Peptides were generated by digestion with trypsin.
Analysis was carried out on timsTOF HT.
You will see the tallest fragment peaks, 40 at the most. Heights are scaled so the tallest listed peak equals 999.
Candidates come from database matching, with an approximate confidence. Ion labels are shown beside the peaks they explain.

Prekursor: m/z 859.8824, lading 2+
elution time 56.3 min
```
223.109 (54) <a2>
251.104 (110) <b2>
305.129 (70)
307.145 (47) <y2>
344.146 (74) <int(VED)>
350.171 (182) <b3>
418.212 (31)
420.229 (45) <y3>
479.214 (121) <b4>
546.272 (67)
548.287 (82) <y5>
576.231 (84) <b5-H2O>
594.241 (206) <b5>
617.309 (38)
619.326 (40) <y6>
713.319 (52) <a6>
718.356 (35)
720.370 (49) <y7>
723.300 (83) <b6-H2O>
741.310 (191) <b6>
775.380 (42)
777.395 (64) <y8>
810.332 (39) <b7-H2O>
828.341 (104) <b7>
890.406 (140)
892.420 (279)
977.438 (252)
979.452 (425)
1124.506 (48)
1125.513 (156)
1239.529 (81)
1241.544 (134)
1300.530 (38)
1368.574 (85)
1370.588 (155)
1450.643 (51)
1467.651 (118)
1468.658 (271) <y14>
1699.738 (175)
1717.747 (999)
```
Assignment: SYVEDFSNGTAGALC[+57.0215]K - 90%
Chemical formula: C73H111N19O27S
Monoisotopic mass: 1717.7618 Da
Bond coverage: 12 of 15
From protein: Capsid and scaffold protein (A0A6M4B771)
Location: 356-371
Observed mass: 1717.750 Da